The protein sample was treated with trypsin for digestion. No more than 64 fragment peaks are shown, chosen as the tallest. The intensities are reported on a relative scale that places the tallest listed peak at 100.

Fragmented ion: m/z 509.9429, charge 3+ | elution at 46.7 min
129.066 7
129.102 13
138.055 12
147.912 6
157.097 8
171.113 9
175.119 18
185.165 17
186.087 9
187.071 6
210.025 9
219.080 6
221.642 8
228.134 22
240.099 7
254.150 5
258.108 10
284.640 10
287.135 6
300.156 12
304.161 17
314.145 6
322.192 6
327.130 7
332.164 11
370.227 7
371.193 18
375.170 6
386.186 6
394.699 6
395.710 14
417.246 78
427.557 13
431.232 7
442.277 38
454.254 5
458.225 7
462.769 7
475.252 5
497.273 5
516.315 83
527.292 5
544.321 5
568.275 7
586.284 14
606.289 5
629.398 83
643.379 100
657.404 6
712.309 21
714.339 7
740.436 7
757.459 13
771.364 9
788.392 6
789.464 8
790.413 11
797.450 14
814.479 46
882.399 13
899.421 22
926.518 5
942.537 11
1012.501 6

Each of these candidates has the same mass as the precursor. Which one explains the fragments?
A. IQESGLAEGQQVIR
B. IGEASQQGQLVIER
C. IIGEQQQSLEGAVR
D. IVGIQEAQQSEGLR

Candidate B.

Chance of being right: 99%
Fragment annotation: 171.113 -> b2; 175.119 -> y1; 186.087 -> int. QG; 187.071 -> int. GE; 240.099 -> int. GEA-H2O; 258.108 -> int. GEA; 287.135 -> y2-NH3; 300.156 -> b3; 304.161 -> y2; 314.145 -> int. QQG; 370.227 -> y6-H2O(2+); 371.193 -> b4; 417.246 -> y3; 458.225 -> b5; 462.769 -> y8-H2O(2+); 516.315 -> y4; 527.292 -> y9-NH3(2+); 568.275 -> b6-H2O; 586.284 -> b6; 629.398 -> y5; 714.339 -> b7; 740.436 -> y6-NH3; 757.459 -> y6; 771.364 -> b8; 797.450 -> y7-NH3; 814.479 -> y7; 882.399 -> b9-NH3; 899.421 -> b9; 942.537 -> y8; 1012.501 -> b10